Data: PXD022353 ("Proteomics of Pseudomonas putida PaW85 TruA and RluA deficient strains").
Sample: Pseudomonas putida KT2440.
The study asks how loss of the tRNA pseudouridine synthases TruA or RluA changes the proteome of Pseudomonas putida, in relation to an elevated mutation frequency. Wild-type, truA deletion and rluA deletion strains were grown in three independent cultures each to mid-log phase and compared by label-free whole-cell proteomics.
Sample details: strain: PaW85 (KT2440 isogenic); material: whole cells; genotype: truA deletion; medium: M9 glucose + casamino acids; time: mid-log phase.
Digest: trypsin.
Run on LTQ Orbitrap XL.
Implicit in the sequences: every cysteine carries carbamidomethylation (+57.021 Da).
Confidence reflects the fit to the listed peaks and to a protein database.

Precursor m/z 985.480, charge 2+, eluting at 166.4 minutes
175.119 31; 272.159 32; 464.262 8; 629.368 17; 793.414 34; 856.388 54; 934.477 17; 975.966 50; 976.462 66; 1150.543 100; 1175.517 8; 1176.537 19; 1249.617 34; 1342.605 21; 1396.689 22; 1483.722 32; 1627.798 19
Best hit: TGLAGSSFVTDQQVDAFAR, probability 50%; else TGIAGSSFVTDQQVDAFAR, probability 50%
These differ only by I and L, which have the same mass.
What each peak is under the best match: 175.119 (y1) | 464.262 (y4) | 934.477 (y8) | 1150.543 (y10) | 1249.617 (y11) | 1396.689 (y12) | 1483.722 (y13) | 272.159 (b3)